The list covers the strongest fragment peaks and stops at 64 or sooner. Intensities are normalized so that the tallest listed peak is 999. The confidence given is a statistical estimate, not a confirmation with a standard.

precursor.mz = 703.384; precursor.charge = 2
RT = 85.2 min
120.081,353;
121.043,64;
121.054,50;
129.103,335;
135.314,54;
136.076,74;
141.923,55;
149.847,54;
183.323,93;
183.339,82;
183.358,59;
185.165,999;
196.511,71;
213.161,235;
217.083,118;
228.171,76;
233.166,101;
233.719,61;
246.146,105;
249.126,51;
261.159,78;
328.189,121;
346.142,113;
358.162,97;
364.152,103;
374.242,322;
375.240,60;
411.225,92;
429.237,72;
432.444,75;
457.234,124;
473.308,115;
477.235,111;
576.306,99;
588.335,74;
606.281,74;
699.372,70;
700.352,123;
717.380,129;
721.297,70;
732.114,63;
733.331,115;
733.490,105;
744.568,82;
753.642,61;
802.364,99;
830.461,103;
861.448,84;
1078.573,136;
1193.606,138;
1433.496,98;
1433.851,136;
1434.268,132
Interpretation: LVDTFLEDVKNL 99%
Modified residues: none; Formula: C64H104N14O21; Cleavages seen: 9 of 11; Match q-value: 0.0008; Termini: one end was not made by the enzyme
Peaks accounted for:
* 246.146 = y2 +NL
* 374.242 = y3 +K
* 473.308 = y4 +V
* 588.335 = y5 +D
* 717.380 = y6 +E
* 830.461 = y7 +L
* 1078.573 = y9 +TF
* 1193.606 = y10 +D
* 213.161 = b2 +LV
* 328.189 = b3 +D
* 429.237 = b4 +T
* 576.306 = b5 +F
* 699.372 = y6-H2O
* 700.352 = y6-NH3
* 411.225 = b4-H2O
* 185.165 = a2
* 217.083 = internal-DT
* 228.171 = internal-VK
* 233.166 = internal-FL-CO
* 249.126 = internal-TF
* 261.159 = internal-FL
* 346.142 = internal-DTF-H2O
* 358.162 = internal-LED
* 364.152 = internal-DTF
* 457.234 = internal-LEDV
* 477.235 = internal-DTFL
* 120.081 = immonium F

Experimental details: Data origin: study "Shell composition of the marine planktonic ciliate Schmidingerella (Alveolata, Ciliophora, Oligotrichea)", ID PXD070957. Experimental condition: organism: Schmidingerella; strain: SPMC 176; material: shells; medium: artificial seawater with f/2 medium, fed Heterocapsa triquetra and Isochrysis galbana; extract: proteinase K then trypsin digest. The peptides come from proteins digested with trypsin. Fragmentation was carried out by HCD, with Q Exactive as the instrument.